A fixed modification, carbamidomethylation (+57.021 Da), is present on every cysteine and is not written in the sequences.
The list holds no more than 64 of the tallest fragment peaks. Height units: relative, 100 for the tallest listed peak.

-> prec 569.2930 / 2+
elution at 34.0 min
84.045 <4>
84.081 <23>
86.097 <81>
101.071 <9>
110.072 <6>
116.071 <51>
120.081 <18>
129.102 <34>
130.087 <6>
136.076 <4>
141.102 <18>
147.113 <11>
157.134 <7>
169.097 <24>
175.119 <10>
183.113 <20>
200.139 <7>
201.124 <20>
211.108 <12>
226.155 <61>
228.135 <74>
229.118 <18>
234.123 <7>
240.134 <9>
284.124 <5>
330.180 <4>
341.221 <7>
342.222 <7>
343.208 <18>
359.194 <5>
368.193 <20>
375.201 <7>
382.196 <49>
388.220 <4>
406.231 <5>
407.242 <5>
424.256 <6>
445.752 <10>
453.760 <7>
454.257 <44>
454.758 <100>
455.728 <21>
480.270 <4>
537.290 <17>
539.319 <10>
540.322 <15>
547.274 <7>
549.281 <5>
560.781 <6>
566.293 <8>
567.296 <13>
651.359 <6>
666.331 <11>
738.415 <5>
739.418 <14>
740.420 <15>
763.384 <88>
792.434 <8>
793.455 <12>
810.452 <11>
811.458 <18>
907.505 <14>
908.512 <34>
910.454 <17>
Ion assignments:
y1: 175.119
y3: 343.208
y4: 480.270
y5: 537.290
y6: 666.331
y7: 763.384
y7++: 382.196
y8: 910.454
y8++: 455.728
b2: 228.135
b3: 375.201
b2-NH3: 211.108
a2: 200.139
p-NH3++: 560.781
PEG internal: 284.124
imm E-H2O: 84.045
imm L/I: 86.097
imm H: 110.072
imm F: 120.081
Possible sequences:
#1 LNFPEGHPAR, 0.99
Modified residues: none | Chemical formula: C51H76N16O14 | Theoretical neutral mass: 1136.5727 Da | Mass error: -1.1 ppm | Share of listed intensity explained: 38% | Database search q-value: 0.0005 | Neutral mass: 1136.571 Da | Order not shown by the fragments: L1-N2, P8-A9

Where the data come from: The sample material stems from Methylocystis hydrogenophila. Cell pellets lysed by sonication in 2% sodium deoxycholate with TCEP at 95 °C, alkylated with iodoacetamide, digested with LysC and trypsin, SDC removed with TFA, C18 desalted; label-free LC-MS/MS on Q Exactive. The sample: strain: SC2; material: cells. The protease here was trypsin. Instrument used: Q Exactive.